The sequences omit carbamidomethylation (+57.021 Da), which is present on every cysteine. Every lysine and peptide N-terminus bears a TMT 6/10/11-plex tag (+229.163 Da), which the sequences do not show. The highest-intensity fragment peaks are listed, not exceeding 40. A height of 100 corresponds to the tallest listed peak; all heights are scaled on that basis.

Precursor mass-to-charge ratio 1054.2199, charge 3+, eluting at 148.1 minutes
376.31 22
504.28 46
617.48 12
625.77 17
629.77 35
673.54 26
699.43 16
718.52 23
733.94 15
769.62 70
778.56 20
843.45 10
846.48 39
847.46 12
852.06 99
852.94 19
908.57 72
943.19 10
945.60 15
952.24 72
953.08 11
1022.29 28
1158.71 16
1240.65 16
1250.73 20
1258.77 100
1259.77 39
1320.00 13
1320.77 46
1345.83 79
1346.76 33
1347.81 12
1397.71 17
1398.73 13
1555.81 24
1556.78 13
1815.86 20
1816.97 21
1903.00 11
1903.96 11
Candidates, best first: {"TVVDESENFFSAFLSPTDVQTIQK": "high, 90%"}
Modifications: only the fixed ones; Formula: C137[13C]8H224N30[15N]2O46; Intensity explained: 86%; Protein match: TATA element modulatory factor (TMF1, P82094); Residues: 88-111; Taxon: Homo sapiens; Neutral mass: 3159.638 Da; Residues whose order the peaks leave open: T1-F9, S11-A12, P16-D18
Marked peaks: 376.31 y1 | 504.28 y2 | 617.48 y3 | 625.77 b9++ | 629.77 y9++ | 673.54 y10++ | 699.43 b10++ | 718.52 y4 | 769.62 b12-H2O++ | 778.56 b12++ | 846.48 y5 | 847.46 y5 M+1 | 852.06 b13++ | 908.57 b14++ | 943.19 b15-H2O++ | 945.60 y6 | 952.24 b15++ | 1240.65 y9-H2O | 1250.73 b9 | 1258.77 y9 | 1259.77 y9 M+1 | 1345.83 y10 | 1346.76 y10 M+1 | 1397.71 b10 | 1398.73 b10 M+1 | 1555.81 b12 | 1556.78 b12 M+1 | 1815.86 b14 | 1816.97 b14 M+1 | 1903.00 b15 | 1903.96 b15 M+1

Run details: Sample: Homo sapiens. Digestion protease: trypsin. For these measurements the instrument was Orbitrap Fusion and fragmentation was done by CID. Low-resolution MS/MS; allow 0.5 m/z on fragment masses.